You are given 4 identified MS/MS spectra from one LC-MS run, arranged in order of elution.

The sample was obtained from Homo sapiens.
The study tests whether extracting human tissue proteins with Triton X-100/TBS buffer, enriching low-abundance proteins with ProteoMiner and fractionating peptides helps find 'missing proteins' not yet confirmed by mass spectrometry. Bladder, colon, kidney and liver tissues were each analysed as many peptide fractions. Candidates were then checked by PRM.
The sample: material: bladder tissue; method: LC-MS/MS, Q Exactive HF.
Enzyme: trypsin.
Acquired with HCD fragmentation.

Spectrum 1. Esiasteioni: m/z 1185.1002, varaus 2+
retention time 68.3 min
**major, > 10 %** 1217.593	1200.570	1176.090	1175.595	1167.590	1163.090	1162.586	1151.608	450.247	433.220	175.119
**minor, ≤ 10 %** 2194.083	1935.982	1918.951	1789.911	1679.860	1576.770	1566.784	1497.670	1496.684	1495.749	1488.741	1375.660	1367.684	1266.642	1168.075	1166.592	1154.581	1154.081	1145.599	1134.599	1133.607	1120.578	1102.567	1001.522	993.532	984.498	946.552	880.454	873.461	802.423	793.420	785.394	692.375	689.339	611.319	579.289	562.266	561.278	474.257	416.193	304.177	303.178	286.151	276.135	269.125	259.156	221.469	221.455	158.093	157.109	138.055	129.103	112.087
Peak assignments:
m/z 1151.608: y(10)
m/z 1176.090: precursor-NH3^2
m/z 1217.593: b(10)
m/z 450.247: y(3)
m/z 175.119: y(1)
m/z 433.220: b(3)
m/z 1175.595: precursor-H2O^2
m/z 1200.570: b(10)-NH3
m/z 1918.951: b(17)
m/z 873.461: b(7)
m/z 802.423: b(6)
m/z 1566.784: y(14)
m/z 1001.522: b(8)
m/z 286.151: y(2)-NH3
m/z 561.278: b(4)
m/z 157.109: y(1)-H2O
m/z 689.339: b(5)
m/z 416.193: b(3)-NH3
m/z 304.177: b(2)
m/z 1266.642: y(11)
m/z 1935.982: y(17)
m/z 579.289: y(4)
m/z 1102.567: b(9)
m/z 880.454: y(7)
m/z 112.087: immonium R-NH3
m/z 793.420: y(6)
m/z 276.135: int(FQ)
m/z 562.266: y(4)-NH3
m/z 303.178: y(2)
m/z 1488.741: b(13)
m/z 1133.607: y(10)-H2O
m/z 1495.749: y(13)
m/z 1367.684: y(12)
m/z 785.394: b(6)-NH3
m/z 1789.911: b(16)
m/z 2194.083: b(19)
m/z 984.498: b(8)-NH3
m/z 158.093: y(1)-NH3
m/z 692.375: y(5)
m/z 1679.860: y(15)
m/z 993.532: y(8)
m/z 1375.660: b(12)
Proposed sequence: RFEQQLAQTDGTLSTLEFQR picked at isotope +1
Match confidence: 90%
Precursor neutral mass: 2368.186 Da (M+1 peak) | Order not fixed by the main ion series: R1-F2, G11-T12

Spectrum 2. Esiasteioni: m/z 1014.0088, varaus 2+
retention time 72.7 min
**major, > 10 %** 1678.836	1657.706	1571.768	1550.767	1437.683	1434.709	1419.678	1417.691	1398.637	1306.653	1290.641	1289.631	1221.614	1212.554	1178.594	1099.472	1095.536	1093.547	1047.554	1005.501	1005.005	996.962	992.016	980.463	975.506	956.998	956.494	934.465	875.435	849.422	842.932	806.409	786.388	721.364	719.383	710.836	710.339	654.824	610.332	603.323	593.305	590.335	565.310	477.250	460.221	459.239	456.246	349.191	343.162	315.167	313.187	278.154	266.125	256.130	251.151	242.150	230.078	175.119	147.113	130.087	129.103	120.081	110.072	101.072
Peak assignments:
m/z 343.162: b(3)
m/z 230.078: b(2)
m/z 786.388: y(13)^2
m/z 593.305: b(5)
m/z 349.191: y(3)
m/z 110.072: immonium H
m/z 721.364: b(6)
m/z 129.103: y(1)-H2O
m/z 147.113: y(1)
m/z 1005.501: precursor-NH3^2
m/z 278.154: y(2)
m/z 477.250: y(4)
m/z 1434.709: y(12)
m/z 1306.653: y(11)
m/z 849.422: b(7)
m/z 1571.768: y(13)
m/z 806.409: y(7)
m/z 1093.547: b(9)
m/z 980.463: b(8)
m/z 1047.554: y(9)
m/z 1178.594: y(10)
m/z 1437.683: b(12)
m/z 1221.614: b(10)
m/z 590.335: y(5)
m/z 934.465: y(8)
m/z 565.310: a(5)
m/z 266.125: int(HQ)
m/z 242.150: int(LQ)
m/z 456.246: b(4)
m/z 1417.691: y(12)-NH3
m/z 315.167: a(3)
m/z 1550.767: b(13)
m/z 130.087: y(1)-NH3
m/z 460.221: y(4)-NH3
m/z 956.998: y(16)^2 isotope
m/z 710.836: b(12)-NH3^2
m/z 875.435: b(15)^2
m/z 1419.678: b(12)-H2O
m/z 842.932: y(14)^2
m/z 459.239: y(4)-H2O
m/z 956.494: y(16)^2
m/z 710.339: b(12)-H2O^2
m/z 1290.641: y(11)-NH3 isotope
m/z 251.151: int(LH)
m/z 1289.631: y(11)-NH3
m/z 1005.005: precursor-H2O^2
m/z 101.072: immonium Q
m/z 719.383: y(6)
m/z 1678.836: b(14)
m/z 313.187: int(IQA)
m/z 654.824: b(11)^2
Proposed sequence: DNLLHQQMLQSEIQAMK
Match confidence: 99%
Precursor neutral mass: 2026.003 Da | Order not fixed by the main ion series: none

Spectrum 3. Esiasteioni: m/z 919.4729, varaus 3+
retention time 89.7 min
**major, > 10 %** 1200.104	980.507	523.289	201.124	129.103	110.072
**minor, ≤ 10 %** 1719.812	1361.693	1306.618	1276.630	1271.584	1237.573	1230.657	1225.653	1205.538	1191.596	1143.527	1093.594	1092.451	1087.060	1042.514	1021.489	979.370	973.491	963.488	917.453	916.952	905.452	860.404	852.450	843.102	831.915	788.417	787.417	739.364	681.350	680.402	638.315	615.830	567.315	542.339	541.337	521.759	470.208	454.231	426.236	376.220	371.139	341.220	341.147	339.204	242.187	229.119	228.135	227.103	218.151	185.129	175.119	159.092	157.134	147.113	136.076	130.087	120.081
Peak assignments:
m/z 129.103: y(1)-H2O
m/z 1200.104: y(21)^2
m/z 523.289: y(5)
m/z 980.507: y(9)
m/z 110.072: immonium H
m/z 201.124: a(2)
m/z 341.147: int(PEN)
m/z 454.231: int(PENI)
m/z 1093.594: y(10)
m/z 739.364: y(7)
m/z 147.113: y(1)
m/z 120.081: immonium F
m/z 843.102: y(22)^3
m/z 973.491: y(17)^2
m/z 567.315: b(10)-NH3^2
m/z 1191.596: y(21)-NH3^2
m/z 917.453: y(16)^2 isotope
m/z 852.450: y(8)
m/z 376.220: y(4)
m/z 218.151: y(2)
m/z 130.087: y(1)-NH3
m/z 681.350: y(12)^2
m/z 227.103: int(PE)
m/z 615.830: y(11)^2
m/z 1230.657: y(11)
m/z 228.135: int(NI)
m/z 916.952: y(16)^2
m/z 341.220: int(NIL)
m/z 1719.812: y(15)
m/z 638.315: y(6)
m/z 963.488: y(9)-NH3
m/z 229.119: b(2)
m/z 1087.060: y(19)^2
m/z 242.187: int(LK)
m/z 339.204: b(3)-H2O
m/z 860.404: y(15)^2
m/z 831.915: b(14)^2
m/z 680.402: int(PENILL)
m/z 1361.693: y(12)
Proposed sequence: DLKPENILLNEDMHIQITDFGTAK picked at isotope +1
Match confidence: 90%
Precursor neutral mass: 2755.397 Da (M+1 peak) | Order not fixed by the main ion series: D1-L2, P4-E5, N6-I7, N10-D12, G21-T22

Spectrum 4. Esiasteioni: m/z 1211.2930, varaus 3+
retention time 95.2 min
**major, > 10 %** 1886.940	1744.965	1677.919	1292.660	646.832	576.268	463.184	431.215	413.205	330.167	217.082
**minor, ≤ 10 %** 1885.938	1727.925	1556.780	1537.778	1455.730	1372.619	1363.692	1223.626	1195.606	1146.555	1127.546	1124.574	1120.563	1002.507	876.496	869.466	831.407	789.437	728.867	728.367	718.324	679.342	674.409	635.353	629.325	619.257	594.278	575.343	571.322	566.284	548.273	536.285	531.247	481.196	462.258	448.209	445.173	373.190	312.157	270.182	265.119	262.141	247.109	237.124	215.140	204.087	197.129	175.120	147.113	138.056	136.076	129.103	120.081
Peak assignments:
m/z 1292.660: y(12)
m/z 431.215: int(TDIT)
m/z 330.167: int(TDI)
m/z 1886.940: y(17) isotope
m/z 646.832: y(12)^2
m/z 1885.938: y(17)
m/z 1455.730: y(13)
m/z 728.867: y(13)^2 isotope
m/z 1124.574: y(10)
m/z 1556.780: y(14)
m/z 728.367: y(13)^2
m/z 575.343: y(5)
m/z 136.076: immonium Y
m/z 312.157: int(TDI-H2O)
m/z 147.113: y(1)
m/z 462.258: y(4)
m/z 1195.606: y(11)
m/z 262.141: y(2)
m/z 674.409: y(6)
m/z 1363.692: b(11)
m/z 619.257: int(PAGFMD)
m/z 129.103: y(1)-H2O
m/z 373.190: int(PAGF)
m/z 789.437: y(7)
m/z 120.081: immonium F
Proposed sequence: IC(cam)MQ(deam)RFIKIDGKVRTDITYPAGFMDVISIDK
Match confidence: 85%
Precursor neutral mass: 3630.857 Da | Order not fixed by the main ion series: I1-G11, K12-R14, T15-I17, G22-M24, S28-I29